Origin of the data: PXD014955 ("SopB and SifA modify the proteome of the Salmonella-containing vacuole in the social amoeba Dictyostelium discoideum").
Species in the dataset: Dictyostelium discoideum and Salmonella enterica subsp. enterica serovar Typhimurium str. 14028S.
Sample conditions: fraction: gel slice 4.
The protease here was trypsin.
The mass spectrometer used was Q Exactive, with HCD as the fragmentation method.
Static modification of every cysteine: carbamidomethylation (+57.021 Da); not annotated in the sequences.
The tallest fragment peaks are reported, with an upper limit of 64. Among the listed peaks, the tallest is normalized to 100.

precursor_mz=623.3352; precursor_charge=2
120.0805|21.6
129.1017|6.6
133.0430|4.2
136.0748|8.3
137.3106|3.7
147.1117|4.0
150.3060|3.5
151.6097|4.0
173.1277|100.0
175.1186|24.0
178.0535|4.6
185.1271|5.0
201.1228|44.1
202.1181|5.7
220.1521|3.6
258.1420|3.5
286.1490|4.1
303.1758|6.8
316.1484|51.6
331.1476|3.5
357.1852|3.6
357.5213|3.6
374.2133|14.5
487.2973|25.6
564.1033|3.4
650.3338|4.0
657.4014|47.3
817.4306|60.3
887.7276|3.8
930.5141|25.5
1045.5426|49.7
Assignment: SIDLCGLLAQR
Confidence: 99%
Mods: only the fixed ones; Molecular formula: C52H92N16O17S; Calculated mass: 1244.6547 Da; Precursor error: +0.9 ppm; Matched intensity: 84%; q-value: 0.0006; Taxon: Dictyostelium discoideum; Precursor neutral mass: 1244.656 Da
Fragment ions:
120.0805|21.6 "unknown"
129.1017|6.6 "unknown"
133.0430|4.2 "immonium C(cam)"
136.0748|8.3 "unknown"
137.3106|3.7 "unknown"
147.1117|4.0 "unknown"
150.3060|3.5 "unknown"
151.6097|4.0 "unknown"
173.1277|100.0 "a2"
175.1186|24.0 "y1"
178.0535|4.6 "unknown"
185.1271|5.0 "internal LA"
201.1228|44.1 "b2"
202.1181|5.7 "unknown"
220.1521|3.6 "unknown"
258.1420|3.5 "unknown"
286.1490|4.1 "y2-NH3"
303.1758|6.8 "y2"
316.1484|51.6 "b3"
331.1476|3.5 "unknown"
357.1852|3.6 "y3-NH3"
357.5213|3.6 "unknown"
374.2133|14.5 "y3"
487.2973|25.6 "y4"
564.1033|3.4 "unknown"
650.3338|4.0 "unknown"
657.4014|47.3 "y6"
817.4306|60.3 "y7"
887.7276|3.8 "unknown"
930.5141|25.5 "y8"
1045.5426|49.7 "y9"